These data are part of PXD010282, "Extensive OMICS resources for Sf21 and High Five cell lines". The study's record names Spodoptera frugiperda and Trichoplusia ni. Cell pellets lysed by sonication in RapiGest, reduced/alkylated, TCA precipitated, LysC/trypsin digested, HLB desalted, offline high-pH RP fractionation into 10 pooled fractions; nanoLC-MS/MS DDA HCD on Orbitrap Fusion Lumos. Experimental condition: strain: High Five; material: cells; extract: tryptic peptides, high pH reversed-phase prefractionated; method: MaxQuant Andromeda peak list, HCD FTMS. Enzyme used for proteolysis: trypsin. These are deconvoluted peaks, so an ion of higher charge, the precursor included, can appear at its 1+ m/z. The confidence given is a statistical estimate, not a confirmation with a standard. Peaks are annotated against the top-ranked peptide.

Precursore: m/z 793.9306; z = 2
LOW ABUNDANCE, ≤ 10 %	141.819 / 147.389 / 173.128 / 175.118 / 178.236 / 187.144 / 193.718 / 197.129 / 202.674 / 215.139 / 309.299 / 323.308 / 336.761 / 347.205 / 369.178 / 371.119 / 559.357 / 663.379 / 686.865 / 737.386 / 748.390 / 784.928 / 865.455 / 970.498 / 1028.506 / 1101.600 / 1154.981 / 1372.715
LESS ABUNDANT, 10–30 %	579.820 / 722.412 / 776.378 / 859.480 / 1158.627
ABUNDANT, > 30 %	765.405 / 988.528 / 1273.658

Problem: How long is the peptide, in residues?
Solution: It has 14 residues.

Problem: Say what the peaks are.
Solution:
1273.658 → y11
988.528 → y8
859.480 → y7
1158.627 → y10
722.412 → y6
579.820 → y10^2+
559.357 → y5
215.139 → b2
1372.715 → y12
187.144 → a2
347.205 → y3
686.865 → y12^2+
1028.506 → b9
970.498 → y8-H2O
1101.600 → y9
737.386 → y13^2+
784.928 → p-H2O^2+
175.118 → y1
197.129 → b2-H2O
865.455 → b8

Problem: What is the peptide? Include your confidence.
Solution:
1) LTVDGIEHYLVATR, 0.99

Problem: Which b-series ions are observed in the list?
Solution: b2, b8 and b9.